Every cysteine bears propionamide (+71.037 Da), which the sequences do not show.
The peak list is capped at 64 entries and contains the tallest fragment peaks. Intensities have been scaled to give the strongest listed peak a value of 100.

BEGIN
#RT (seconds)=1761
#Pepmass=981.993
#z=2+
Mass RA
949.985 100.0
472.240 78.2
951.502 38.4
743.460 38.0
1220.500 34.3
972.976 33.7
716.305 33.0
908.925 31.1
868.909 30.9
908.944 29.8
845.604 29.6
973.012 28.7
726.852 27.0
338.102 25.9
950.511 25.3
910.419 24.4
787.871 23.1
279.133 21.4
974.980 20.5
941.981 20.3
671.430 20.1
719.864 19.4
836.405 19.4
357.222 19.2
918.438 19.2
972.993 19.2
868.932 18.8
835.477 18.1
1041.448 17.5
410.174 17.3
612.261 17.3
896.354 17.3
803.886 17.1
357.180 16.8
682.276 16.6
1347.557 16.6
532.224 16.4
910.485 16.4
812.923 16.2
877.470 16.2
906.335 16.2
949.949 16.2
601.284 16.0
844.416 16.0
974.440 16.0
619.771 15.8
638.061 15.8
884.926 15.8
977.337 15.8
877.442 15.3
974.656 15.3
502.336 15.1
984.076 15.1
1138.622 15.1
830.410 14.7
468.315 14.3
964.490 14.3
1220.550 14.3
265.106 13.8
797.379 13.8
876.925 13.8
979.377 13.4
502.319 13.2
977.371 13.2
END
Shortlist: {"KVEN(deam)EDM(ox)NKDQILLEK": "98%"}
PTMs: deamidation on N4 and oxidation on M7; Calculated monoisotopic mass: 1961.9616 Da; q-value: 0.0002; Protein: Septin-2 (SEPTIN2, Q15019); Position in protein: 310-325; Neutral mass: 1961.971 Da
Interpreted peaks: 468.315 -> int. QILL, 472.240 -> b(4), 502.319 -> y(4), 601.284 -> b(5), 716.305 -> b(6), 743.460 -> y(6), 787.871 -> b(13)++, 803.886 -> y(13)++, 844.416 -> b(14)++, 908.944 -> b(15)++, 949.985 -> precursor-CH4SO++, 972.976 -> precursor-H2O++, 977.371 -> b(8), 1220.500 -> b(10)

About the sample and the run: The analysed material came from Homo sapiens. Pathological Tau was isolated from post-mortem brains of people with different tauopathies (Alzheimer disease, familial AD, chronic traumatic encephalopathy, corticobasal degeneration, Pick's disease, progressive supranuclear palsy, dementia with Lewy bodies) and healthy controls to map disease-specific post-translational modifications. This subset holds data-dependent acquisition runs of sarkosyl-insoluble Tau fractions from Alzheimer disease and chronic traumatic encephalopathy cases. Experimental condition: material: cerebral cortex; clinical group: Alzheimer disease; extract: sarkosyl-insoluble fraction. Digestion enzyme: trypsin. Data were collected on timsTOF Pro.